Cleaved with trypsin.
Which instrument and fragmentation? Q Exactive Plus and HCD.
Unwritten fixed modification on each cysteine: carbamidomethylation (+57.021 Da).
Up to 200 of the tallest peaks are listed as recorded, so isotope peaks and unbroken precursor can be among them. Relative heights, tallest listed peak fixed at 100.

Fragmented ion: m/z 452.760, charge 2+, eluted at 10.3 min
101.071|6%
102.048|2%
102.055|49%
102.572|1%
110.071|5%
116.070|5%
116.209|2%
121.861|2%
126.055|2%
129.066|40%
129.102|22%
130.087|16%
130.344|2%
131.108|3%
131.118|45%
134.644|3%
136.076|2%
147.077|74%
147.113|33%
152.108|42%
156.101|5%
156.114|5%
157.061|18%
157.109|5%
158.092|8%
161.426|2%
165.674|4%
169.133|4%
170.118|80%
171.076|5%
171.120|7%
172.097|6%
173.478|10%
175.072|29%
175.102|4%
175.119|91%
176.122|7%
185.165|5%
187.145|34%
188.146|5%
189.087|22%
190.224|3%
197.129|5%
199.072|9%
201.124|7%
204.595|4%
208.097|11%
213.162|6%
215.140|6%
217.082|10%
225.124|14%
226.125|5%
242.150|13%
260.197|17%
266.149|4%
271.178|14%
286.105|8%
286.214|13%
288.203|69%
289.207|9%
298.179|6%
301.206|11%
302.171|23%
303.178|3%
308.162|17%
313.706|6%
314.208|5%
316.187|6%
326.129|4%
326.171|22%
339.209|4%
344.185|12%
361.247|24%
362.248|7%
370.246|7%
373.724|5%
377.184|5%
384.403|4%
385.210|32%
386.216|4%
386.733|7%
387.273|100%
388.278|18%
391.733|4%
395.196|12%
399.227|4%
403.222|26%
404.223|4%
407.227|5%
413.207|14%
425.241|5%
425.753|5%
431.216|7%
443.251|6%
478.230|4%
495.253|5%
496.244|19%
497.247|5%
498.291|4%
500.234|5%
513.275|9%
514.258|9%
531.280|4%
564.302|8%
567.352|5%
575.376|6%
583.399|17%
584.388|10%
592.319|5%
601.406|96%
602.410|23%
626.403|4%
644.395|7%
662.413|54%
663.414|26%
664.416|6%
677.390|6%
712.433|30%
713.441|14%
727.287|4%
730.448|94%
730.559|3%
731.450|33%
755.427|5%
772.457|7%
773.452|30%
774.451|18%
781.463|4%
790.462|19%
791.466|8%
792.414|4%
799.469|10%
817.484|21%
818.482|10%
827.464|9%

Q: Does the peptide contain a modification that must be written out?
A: Yes. Reportable: hydroxyisobutyrylation on K4.

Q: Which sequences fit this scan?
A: SSEK(+86.04)LVR - fairly confident

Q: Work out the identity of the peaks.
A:
102.055 → imm E
147.077 → a2
157.061 → b2-H2O
157.109 → y1-H2O
158.092 → y1-NH3
175.072 → b2
175.119 → y1
176.122 → y1 13C
286.105 → b3-H2O
301.206 → y4^2
370.246 → y3-NH3
387.273 → y3
388.278 → y3 13C
413.207 → int. SEK(+86.04)-H2O
431.216 → int. SEK(+86.04)
500.234 → b4-H2O
583.399 → y4-H2O
601.406 → y4
602.410 → y4 13C
712.433 → y5-H2O
713.441 → y5-H2O 13C
730.448 → y5
731.450 → y5 13C
799.469 → y6-H2O
817.484 → y6
818.482 → y6 13C

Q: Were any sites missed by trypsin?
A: Missed cleavages: none.

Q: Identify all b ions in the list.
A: b2.

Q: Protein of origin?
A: Kinesin light chain (Klc1, A0A5F8MPZ2), residues 572 to 578.